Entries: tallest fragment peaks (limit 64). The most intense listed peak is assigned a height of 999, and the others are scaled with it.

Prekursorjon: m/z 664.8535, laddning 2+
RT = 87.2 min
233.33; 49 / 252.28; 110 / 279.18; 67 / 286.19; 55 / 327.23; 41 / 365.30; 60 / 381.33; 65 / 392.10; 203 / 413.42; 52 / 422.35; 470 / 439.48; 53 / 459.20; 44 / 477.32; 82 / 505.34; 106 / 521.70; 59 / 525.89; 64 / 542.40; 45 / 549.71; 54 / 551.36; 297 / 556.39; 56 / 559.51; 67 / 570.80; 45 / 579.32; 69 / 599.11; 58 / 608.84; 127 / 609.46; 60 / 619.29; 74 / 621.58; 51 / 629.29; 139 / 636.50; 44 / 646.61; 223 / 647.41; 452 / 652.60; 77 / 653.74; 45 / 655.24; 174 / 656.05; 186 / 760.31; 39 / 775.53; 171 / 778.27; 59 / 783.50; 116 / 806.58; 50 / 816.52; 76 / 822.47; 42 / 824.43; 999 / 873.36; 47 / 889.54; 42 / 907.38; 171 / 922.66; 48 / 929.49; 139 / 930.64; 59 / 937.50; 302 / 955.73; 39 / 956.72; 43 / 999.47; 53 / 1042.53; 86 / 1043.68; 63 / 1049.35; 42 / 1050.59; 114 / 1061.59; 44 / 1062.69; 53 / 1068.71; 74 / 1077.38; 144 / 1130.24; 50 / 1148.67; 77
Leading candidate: YDLLC(+57.02)LEGLAR(+6.02)
Conf.: confident
Other possibilities: none close
PTMs: carbamidomethylation on C5 and a heavy SILAC label on R11 | Elemental formula: C52[13C]6H95N15O18S | Explained intensity: 55% | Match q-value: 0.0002 | Species: Mus musculus | Measured neutral mass: 1327.692 Da | Order not fixed by the main ion series: Y1-D2, C5-L6, A10-R11
Annotated peaks:
252.28 → y2
279.18 → b2
365.30 → y3
392.10 → b3
422.35 → y4
477.32 → a4
505.34 → b4
525.89 → y9++
551.36 → y5
647.41 → b5-H2O or y6-NH3
656.05 → precursor-H2O++
760.31 → b6-H2O
778.27 → b6
824.43 → y7
889.54 → b7-H2O
907.38 → b7
937.50 → y8
1050.59 → y9
1077.38 → b9

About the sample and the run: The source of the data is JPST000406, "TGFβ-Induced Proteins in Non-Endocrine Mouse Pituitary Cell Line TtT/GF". Taxon: Mus musculus. The sample: strain: TtT/GF; material: cultured cells; silac mix: vehicle (light) and TGFβ (heavy); fraction: fraction 3. Protein digestion was performed with trypsin. The measurements were made on LTQ Orbitrap. Fragments were measured at unit resolution, so match them within 0.5 m/z.